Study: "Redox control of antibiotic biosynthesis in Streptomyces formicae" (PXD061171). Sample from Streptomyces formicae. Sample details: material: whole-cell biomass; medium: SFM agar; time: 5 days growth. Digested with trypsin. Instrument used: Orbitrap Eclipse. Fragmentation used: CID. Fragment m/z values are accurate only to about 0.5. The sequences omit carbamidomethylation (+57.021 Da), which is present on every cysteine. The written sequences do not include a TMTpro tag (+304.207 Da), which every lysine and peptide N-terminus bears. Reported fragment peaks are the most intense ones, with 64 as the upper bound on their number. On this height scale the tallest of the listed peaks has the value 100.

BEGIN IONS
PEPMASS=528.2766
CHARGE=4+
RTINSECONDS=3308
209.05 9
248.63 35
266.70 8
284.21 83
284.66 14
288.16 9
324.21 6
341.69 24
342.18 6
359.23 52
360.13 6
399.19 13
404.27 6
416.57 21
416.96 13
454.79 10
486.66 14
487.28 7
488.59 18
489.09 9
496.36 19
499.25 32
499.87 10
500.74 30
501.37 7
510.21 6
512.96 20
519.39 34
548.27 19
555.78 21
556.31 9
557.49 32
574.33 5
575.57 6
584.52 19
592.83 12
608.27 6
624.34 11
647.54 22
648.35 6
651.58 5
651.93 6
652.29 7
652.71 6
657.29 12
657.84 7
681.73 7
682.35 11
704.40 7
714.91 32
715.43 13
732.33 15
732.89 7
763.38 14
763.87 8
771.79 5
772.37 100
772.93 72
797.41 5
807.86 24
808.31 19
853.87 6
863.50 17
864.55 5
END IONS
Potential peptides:
1. VSGVTDHLAEDDAHALR | 0.99
Modifications: only the fixed ones | Chemical formula: C83[13C]7H145N25[15N]2O31 | Calculated mass: 2109.0775 Da | Matched intensity: 61% | Bond coverage: 13 of 16 | Precursor neutral mass: 2109.077 Da | Order not fixed by the main ion series: S2-G3, T5-D6, L16-R17
Matched peaks: y4++ 248.63, y5++ 284.21, y2+ 288.16, y6++ 341.69, y3+ 359.23, y3+ isotope 360.13, y7++ 399.19, b1+ 404.27, y4+ 496.36, y9++ 499.25, b7++ 500.74, b3+ 548.27, y10++ 555.78, b8++ 557.49, b9++ 592.83, y11++ 624.34, b4+ 647.54, b10++ 657.29, y6+ 682.35, b11++ 714.91, y13++ 732.33, b12-H2O++ 763.38, b12++ 772.37, y7+ 797.41, b13++ 807.86, y16++ 853.87, b6+ 863.50, b6+ isotope 864.55